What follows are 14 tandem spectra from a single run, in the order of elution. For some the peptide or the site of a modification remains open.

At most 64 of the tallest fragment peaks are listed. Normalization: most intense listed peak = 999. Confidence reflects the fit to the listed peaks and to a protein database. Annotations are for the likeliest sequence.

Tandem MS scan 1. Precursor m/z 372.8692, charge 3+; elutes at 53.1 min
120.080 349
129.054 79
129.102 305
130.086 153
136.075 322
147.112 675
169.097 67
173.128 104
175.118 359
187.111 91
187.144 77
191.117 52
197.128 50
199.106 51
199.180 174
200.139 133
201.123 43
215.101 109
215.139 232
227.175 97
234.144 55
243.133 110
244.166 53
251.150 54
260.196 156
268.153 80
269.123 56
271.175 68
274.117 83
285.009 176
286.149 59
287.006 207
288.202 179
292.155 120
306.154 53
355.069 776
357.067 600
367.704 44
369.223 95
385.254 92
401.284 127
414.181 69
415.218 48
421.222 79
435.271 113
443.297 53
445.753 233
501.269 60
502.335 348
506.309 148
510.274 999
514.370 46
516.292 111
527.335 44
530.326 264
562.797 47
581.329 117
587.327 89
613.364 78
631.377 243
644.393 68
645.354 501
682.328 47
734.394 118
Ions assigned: y1 +R = 175.12 | y2 +L = 288.20 | y3 +F = 435.27 | y4 +A = 506.31 | y6 +PM = 734.39 | y6++ = 367.70 | y7++ +R = 445.75 | y8++ +E = 510.27 | b5++ = 306.15 | b6 +A = 682.33 | y2-NH3 = 271.18 | y8-H2O++ = 501.27 | a2 = 199.11 | imm. F = 120.08
Putative peptide: PERPMAFLR (almost certain)
Molecular formula: C50H81N15O12S; Theoretical neutral mass: 1115.5910 Da; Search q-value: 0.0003; Protein's organism: Cricetulus griseus

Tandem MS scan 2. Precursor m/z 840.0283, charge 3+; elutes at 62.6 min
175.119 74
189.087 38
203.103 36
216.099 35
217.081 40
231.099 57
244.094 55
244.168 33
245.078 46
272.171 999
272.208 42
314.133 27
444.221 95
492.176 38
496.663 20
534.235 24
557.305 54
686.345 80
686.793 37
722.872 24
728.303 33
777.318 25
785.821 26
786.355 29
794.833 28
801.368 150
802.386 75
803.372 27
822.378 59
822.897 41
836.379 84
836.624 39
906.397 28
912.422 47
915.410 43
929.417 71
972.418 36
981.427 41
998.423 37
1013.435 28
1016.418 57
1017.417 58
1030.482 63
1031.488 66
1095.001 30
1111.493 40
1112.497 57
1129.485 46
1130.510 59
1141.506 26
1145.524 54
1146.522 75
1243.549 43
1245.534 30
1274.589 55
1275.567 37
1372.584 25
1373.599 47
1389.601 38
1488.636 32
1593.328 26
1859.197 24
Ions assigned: y1 +R = 175.12 | y2 +P = 272.17 | y4 +GD = 444.22 | y5 +L = 557.31 | y6 +E = 686.35 | y7 +D = 801.37 | y8 +Q = 929.42 | y9 +T = 1030.48 | y10 +D = 1145.52 | b2 +DT = 217.08 | b4 +QM(ox) = 492.18 | b6 +VH = 728.30 | b9 +SNS = 1016.42 | b10 +L = 1129.49 | b11 +N = 1243.55 | b12 +E = 1372.58 | b12++ = 686.79 | b14++ +DT = 794.83 | y8-NH3 = 912.42 | y9-NH3 = 1013.44 | y14-NH3++ = 786.36 | b10-H2O = 1111.49 | b14-H2O++ = 785.82 | a2 = 189.09 | internal NE-CO = 216.10 | internal NE = 244.09 | internal ED = 245.08 | b9 M+1 = 1017.42 | y9 M+1 = 1031.49 | b10-H2O M+1 = 1112.50 | y10 M+1 = 1146.52 | b12 M+1 = 1373.60
Putative peptide: DTQM(ox)VHSNSLNEDTQDELGDPR selected as M+1 (almost certain)
Molecular formula: C99H157N31O44S; Theoretical neutral mass: 2516.0721 Da; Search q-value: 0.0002

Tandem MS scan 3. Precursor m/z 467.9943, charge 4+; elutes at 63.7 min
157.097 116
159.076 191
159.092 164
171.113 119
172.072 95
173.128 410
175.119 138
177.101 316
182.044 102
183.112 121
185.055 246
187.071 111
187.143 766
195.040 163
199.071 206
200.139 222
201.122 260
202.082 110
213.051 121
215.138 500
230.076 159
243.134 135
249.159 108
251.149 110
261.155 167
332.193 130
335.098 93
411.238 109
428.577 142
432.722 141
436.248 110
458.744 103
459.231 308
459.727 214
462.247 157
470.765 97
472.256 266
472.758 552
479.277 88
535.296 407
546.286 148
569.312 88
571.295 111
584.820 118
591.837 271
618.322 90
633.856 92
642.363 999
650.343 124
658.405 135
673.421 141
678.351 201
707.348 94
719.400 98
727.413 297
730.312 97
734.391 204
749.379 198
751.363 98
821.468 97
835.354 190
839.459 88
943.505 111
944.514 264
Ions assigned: y2 +NK = 261.16 | y3 +A = 332.19 | y9++ = 535.30 | y10++ +L = 591.84 | y11++ +T = 642.36 | y11+++ = 428.58 | y13++ +GI = 727.41 | b2 +DN = 230.08 | y11-NH3++ = 633.86 | b2-NH3 = 213.05 | a2 = 202.08
Putative peptide: DNGEGITLFRPSHLANK (highly likely)
Molecular formula: C81H129N25O26; Theoretical neutral mass: 1867.9541 Da; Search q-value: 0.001

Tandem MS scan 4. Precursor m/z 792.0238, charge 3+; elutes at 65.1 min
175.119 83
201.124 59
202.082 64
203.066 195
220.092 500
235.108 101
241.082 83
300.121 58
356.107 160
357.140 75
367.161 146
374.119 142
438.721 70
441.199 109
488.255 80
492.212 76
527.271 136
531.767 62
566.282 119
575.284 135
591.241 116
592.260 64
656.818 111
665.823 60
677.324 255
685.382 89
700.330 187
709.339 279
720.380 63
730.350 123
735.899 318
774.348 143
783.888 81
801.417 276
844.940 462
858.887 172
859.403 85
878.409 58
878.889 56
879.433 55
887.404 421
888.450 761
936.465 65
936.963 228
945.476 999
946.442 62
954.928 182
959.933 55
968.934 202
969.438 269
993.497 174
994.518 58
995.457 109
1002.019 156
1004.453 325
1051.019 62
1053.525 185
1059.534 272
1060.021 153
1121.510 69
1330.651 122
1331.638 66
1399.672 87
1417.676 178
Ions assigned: y2 +SN = 220.09 | y3 +F = 367.16 | b6 = 720.38 | b9 +SSV = 993.50 | b12 +SSY = 1330.65 | b12++ = 665.82 | b13 +S = 1417.68 | b13++ = 709.34 | b16++ +PSD = 858.89 | b17++ +G = 887.40 | b18++ +Y = 968.93 | b19++ +A = 1004.45 | b21++ +FS = 1121.51 | y2-H2O = 202.08 | y2-NH3 = 203.07 | b3-H2O++ = 175.12 | b8-H2O++ = 438.72 | b9-H2O++ = 488.26 | b10-H2O++ = 531.77 | b11-H2O++ = 575.28 | b12-H2O++ = 656.82 | b13-H2O = 1399.67 | b13-H2O++ = 700.33 | b17-H2O++ = 878.41 | b17-NH3++ = 878.89 | b18-H2O++ = 959.93 | b19-H2O++ = 995.46 | internal PSD = 300.12 | internal PSDG = 357.14 | internal PSDGYA = 591.24 | b18++ M+1 = 969.44
Putative peptide: RLPSEHSSVSSYSPSDGYAFSN (highly likely)
Molecular formula: C102H148N28O38; Theoretical neutral mass: 2373.0509 Da; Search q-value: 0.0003

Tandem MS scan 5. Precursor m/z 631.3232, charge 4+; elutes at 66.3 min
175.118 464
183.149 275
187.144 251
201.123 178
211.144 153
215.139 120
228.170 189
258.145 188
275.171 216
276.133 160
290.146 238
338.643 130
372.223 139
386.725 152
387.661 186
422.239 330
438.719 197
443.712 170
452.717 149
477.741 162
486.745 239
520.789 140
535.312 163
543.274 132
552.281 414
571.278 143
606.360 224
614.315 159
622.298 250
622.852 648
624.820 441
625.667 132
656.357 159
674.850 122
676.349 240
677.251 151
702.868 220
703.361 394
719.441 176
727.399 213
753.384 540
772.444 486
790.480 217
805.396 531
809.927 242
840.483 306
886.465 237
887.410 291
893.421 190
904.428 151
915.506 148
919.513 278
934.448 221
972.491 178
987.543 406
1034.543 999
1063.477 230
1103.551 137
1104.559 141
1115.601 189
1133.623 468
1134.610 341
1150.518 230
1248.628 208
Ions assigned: y2 +QK = 275.17 | y3 +P = 372.22 | y6 +PFR = 772.44 | y6++ = 386.73 | y8 +TN = 987.54 | y11 +SSS = 1248.63 | y11++ = 624.82 | y13++ +GV = 702.87 | y14++ +T = 753.38 | y15++ +L = 809.93 | b8 = 904.43 | b8++ = 452.72 | y2-NH3 = 258.15 | b6-H2O++ = 338.64 | b7-NH3++ = 387.66 | b8-NH3 = 887.41 | b8-H2O++ = 443.71
Putative peptide: QNAQHDPLLTGVSSSTNPFRPQK (highly likely)
Molecular formula: C108H172N34O36; Theoretical neutral mass: 2521.2673 Da; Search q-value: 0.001

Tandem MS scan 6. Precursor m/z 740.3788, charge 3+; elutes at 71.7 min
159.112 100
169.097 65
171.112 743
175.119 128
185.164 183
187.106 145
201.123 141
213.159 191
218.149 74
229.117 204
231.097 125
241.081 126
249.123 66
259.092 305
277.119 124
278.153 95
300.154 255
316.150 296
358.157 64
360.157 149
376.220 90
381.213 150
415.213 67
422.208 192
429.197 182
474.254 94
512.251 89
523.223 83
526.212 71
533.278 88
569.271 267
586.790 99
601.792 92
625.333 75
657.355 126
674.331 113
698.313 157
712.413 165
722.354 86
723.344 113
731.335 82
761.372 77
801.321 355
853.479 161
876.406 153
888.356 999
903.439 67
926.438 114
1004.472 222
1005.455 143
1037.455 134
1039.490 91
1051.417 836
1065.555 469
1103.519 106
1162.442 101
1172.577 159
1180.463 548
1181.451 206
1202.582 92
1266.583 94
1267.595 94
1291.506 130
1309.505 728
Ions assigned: y4 = 474.25 | y6 +AE = 674.33 | y8 +TQ = 903.44 | y9 +T = 1004.47 | y11 +PA = 1172.58 | y11++ = 586.79 | b2 +LV = 213.16 | y4-NH3++ = 229.12 | a2 = 185.16
Putative peptide: LVSGLGSPAYTPATTQAEPTEK selected as M+1 (more likely than not)

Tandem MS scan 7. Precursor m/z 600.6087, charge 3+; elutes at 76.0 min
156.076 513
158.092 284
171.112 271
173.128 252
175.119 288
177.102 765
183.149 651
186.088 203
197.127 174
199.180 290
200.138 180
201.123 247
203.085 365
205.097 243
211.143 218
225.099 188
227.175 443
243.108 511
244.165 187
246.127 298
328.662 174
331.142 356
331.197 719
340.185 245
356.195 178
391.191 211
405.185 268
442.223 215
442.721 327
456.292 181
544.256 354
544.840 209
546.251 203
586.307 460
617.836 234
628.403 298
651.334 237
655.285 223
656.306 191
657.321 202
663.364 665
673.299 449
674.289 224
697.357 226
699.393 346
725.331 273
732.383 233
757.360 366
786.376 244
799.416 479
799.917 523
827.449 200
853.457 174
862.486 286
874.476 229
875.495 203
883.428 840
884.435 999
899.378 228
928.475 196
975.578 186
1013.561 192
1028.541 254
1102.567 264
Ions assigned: y1 +H = 156.08 | y2 +S = 243.11 | y3 +L = 356.20 | y5 +GM = 544.26 | y6 +E = 673.30 | y7 +I = 786.38 | y8 +P = 883.43 | y8++ = 442.22 | b2 +VA = 171.11 | b6 = 656.31 | b6++ = 328.66 | y2-H2O = 225.10 | y6-H2O = 655.29 | b8-H2O = 899.38 | internal PIE = 340.19
Putative peptide: VAHSFNC(cam)TPIEGMLSH (almost certain)
Molecular formula: C77H118N22O24S2; Theoretical neutral mass: 1798.8131 Da; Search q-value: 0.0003; Protein's organism: Cricetulus griseus

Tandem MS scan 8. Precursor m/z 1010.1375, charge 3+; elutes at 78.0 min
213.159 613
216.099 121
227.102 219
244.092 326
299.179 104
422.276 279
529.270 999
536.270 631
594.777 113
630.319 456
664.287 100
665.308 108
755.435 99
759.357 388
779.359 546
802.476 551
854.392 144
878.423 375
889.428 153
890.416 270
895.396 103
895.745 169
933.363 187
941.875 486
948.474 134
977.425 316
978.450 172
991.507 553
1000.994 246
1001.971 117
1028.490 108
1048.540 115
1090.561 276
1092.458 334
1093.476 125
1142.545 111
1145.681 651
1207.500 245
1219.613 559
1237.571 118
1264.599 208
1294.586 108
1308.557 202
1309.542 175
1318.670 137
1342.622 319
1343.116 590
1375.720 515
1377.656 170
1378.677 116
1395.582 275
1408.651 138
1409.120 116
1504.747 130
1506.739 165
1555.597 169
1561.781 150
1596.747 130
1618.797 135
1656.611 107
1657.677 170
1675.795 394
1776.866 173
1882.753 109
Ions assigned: y5 = 529.27 | y6 +T = 630.32 | y7 +E = 759.36 | y8 +M = 890.42 | y9 +S = 977.43 | y10 +D = 1092.46 | y11 +D = 1207.50 | y12 +T = 1308.56 | y13 +S = 1395.58 | y14 +C(cam) = 1555.60 | y17 +PET = 1882.75 | y17++ = 941.88 | y25++ = 1342.62 | b2 +VL = 213.16 | b11 = 1145.68 | y17-NH3++ = 933.36 | internal PPVK = 422.28 | y25++ M+1 = 1343.12
Putative peptide: VLMPPVKPSPVPETC(cam)STDDSMETPAGER selected as M+1 (highly likely)
Molecular formula: C127H207N33O46S3; Theoretical neutral mass: 3026.4035 Da; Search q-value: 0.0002

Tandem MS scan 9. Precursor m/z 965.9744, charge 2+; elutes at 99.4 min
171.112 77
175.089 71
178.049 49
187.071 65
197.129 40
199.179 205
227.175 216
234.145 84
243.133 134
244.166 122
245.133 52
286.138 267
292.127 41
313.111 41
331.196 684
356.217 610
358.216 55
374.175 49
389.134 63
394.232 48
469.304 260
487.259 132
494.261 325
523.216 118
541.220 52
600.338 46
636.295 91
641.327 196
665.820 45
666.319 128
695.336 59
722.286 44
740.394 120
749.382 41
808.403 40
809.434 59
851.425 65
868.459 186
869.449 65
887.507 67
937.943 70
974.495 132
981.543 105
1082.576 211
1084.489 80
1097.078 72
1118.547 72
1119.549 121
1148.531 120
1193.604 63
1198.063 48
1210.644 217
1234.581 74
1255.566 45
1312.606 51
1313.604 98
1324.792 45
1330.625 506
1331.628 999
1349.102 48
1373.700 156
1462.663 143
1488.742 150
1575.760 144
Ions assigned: y4 = 523.22 | y5 +I = 636.30 | y6 +I = 749.38 | y10 = 1119.55 | y11 +D = 1234.58 | y12 +P = 1331.63 | y12++ = 666.32 | y13 +M = 1462.66 | y14 +L = 1575.76 | b2 +II = 227.18 | b3 +E = 356.22 | b4 +L = 469.30 | b5 +M = 600.34 | b8 +PDG = 869.45 | y12-H2O = 1313.60 | b8-H2O = 851.43 | a2 = 199.18 | internal ELM = 374.18 | internal IELM = 487.26
Putative peptide: IIELMPDGSPQ(deam)IIC(cam)DTK (about even)

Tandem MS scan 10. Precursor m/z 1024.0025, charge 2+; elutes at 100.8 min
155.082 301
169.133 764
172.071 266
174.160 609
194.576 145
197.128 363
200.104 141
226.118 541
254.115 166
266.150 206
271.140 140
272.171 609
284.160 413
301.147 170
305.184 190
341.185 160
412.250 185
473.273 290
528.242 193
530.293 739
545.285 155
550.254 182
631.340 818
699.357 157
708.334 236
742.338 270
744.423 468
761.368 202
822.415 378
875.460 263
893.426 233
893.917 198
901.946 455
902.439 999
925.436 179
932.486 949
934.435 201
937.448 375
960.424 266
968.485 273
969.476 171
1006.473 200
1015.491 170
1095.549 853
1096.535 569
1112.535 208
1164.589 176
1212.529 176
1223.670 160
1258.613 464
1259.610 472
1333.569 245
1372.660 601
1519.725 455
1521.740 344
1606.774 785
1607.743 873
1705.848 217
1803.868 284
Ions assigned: y3 +ASK = 305.18 | y5 +PA = 473.27 | y6 +G = 530.29 | y7 +T = 631.34 | y8 +I = 744.42 | y9 +M = 875.46 | y10 +G = 932.49 | y11 +Y = 1095.55 | y12 +Y = 1258.61 | y13 +N = 1372.66 | y14 +F = 1519.73 | y15 +S = 1606.77 | y16 +V = 1705.85 | y17++ +P = 901.95 | y18++ +A = 937.45 | b4 = 341.19 | y17-NH3++ = 893.43 | b2-H2O = 155.08 | b3-H2O = 226.12 | b9-NH3 = 934.44 | internal PV-CO = 169.13 | internal PV = 197.13 | internal PVS-H2O = 266.15 | internal PVS = 284.16 | internal PVSFNY = 708.33 | y12 M+1 = 1259.61
Putative peptide: ATAPVSFNYYGMITGPAASK selected as M+1 (almost certain)
Molecular formula: C93H140N22O28S; Theoretical neutral mass: 2044.9928 Da; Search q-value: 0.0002

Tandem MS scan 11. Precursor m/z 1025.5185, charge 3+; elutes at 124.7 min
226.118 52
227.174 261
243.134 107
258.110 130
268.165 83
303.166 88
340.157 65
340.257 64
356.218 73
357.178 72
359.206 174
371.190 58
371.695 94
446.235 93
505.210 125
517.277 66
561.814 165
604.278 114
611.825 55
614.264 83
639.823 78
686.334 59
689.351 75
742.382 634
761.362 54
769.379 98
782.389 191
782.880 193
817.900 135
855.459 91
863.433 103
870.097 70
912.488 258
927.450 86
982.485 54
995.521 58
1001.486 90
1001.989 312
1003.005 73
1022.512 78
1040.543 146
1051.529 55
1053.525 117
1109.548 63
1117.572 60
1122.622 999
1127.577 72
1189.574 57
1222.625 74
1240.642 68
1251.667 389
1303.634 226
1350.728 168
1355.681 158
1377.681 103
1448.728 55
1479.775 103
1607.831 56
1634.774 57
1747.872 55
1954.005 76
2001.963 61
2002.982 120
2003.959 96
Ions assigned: y10 = 1117.57 | y18 = 2002.98 | y18++ = 1001.99 | y19++ +V = 1051.53 | y21++ +FE = 1189.57 | y23++ +PM = 1303.63 | b2 +LL = 227.17 | b3 +L = 340.26
Putative peptide: LLLEPMFEVPN(deam)SDIVC(cam)VEVDKDVVEGK (about even)

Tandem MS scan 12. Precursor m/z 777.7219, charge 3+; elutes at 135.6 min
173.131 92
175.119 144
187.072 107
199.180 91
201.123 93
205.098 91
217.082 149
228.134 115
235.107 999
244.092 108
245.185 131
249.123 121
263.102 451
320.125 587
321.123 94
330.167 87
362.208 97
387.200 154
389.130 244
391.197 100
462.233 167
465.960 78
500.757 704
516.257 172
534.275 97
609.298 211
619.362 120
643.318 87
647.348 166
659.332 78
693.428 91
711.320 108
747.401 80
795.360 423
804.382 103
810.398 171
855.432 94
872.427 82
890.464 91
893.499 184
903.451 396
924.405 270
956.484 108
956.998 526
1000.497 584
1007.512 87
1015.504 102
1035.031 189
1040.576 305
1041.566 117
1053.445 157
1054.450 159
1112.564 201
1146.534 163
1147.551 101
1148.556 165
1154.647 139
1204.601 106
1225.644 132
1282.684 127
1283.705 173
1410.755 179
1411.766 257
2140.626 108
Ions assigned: y1 +R = 175.12 | y8 = 903.45 | y9 +P = 1000.50 | y9++ = 500.76 | y10 +F = 1147.55 | y11 +G = 1204.60 | y12++ +L = 659.33 | b8 = 711.32 | b9 +V = 810.40 | y5-NH3 = 516.26 | internal GAV = 228.13
Putative peptide: PAEGDIGAVFGLGFPPC(cam)LGGPFR (highly likely)
Molecular formula: C108H159N27O29S; Theoretical neutral mass: 2330.1518 Da; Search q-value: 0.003; Protein's organism: Cricetulus griseus

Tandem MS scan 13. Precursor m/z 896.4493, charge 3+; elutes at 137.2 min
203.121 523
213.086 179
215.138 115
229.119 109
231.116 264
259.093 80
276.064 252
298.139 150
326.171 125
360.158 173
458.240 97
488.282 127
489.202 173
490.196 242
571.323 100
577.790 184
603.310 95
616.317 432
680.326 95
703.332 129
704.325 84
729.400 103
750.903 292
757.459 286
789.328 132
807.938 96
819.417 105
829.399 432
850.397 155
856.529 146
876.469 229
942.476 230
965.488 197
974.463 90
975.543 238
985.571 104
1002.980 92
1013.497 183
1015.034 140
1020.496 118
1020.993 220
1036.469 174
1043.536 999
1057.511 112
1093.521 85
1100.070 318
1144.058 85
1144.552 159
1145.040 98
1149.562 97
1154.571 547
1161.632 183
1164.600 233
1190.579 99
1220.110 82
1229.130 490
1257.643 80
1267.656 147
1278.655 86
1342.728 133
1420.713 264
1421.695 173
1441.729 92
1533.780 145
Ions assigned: y4 = 488.28 | y5 +D = 603.31 | y7 +PE = 829.40 | y8 +L = 942.48 | y9 +D = 1057.51 | y10 +P = 1154.57 | y10++ = 577.79 | y11 +L = 1267.66 | y17++ = 965.49 | y18++ +V = 1015.03 | y19++ +G = 1043.54 | y20++ +I = 1100.07 | y21++ +E = 1164.60 | y22++ +E = 1229.13 | y23++ +V = 1278.66 | b2 +MV = 231.12 | b3 +E = 360.16 | b4 +E = 489.20 | b10 = 1093.52 | b13 +VLD = 1420.71 | b14 +L = 1533.78 | y22-H2O++ = 1220.11 | a2 = 203.12 | internal PD = 213.09 | internal VE = 229.12 | internal EE = 259.09 | internal DLP = 326.17
Putative peptide: MVEEIGVELAVLDLPDLPEDELAR with a sodium ion in place of a proton (+21.982 Da) (unlocalised) (highly likely)

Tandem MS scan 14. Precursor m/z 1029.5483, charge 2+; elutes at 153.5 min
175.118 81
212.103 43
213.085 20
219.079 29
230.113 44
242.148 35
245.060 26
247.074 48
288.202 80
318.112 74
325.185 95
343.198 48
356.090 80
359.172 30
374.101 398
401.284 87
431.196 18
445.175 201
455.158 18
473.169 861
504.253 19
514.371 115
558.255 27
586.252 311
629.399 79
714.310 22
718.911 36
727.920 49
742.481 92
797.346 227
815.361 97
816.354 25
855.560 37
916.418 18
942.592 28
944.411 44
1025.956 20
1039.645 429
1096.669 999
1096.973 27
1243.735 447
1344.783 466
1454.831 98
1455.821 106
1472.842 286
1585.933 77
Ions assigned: y1 +R = 175.12 | y2 +L = 288.20 | y3 +L = 401.28 | y4 +I = 514.37 | y5 +D = 629.40 | y6 +L = 742.48 | y7 +L = 855.56 | y8 +S = 942.59 | y9 +P = 1039.65 | y10 +G = 1096.67 | y11 +F = 1243.74 | y12 +T = 1344.78 | y13 +Q = 1472.84 | y14 +I = 1585.93 | b2 +C(pyrocam)T = 245.06 | b3 +E = 374.10 | b4 +V = 473.17 | b5 +I = 586.25 | b6 +Q = 714.31 | b7 +T = 815.36 | y13-H2O = 1454.83 | y13-NH3 = 1455.82 | y13-H2O++ = 727.92 | b3-H2O = 356.09 | b4-H2O = 455.16 | b7-H2O = 797.35 | b8-H2O = 944.41 | a4 = 445.18 | a5 = 558.26 | internal QT-H2O = 212.10 | internal QT = 230.11 | internal IQ = 242.15 | internal IQT-H2O = 325.19 | internal IQT = 343.20
Putative peptide: C(pyrocam)TEVIQTFGPSLLDILLR (more likely than not)

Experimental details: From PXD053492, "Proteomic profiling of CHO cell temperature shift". Biological source: Cricetulus griseus. The study asks how lowering culture temperature changes the proteome of a monoclonal antibody-producing CHO-K1 cell line. Shake-flask cultures were grown at 37 °C, and after 48 h some flasks were shifted to 31 °C while the others stayed at 37 °C. Cells were sampled for label-free LC-MS/MS proteomics. Experimental condition: strain: CHO-K1 (monoclonal antibody producing); material: cells; medium: SFM-II; treatment: temperature shift to 31 °C. Protein cleavage by trypsin. Mass spectrometer Orbitrap Eclipse, fragmentation HCD.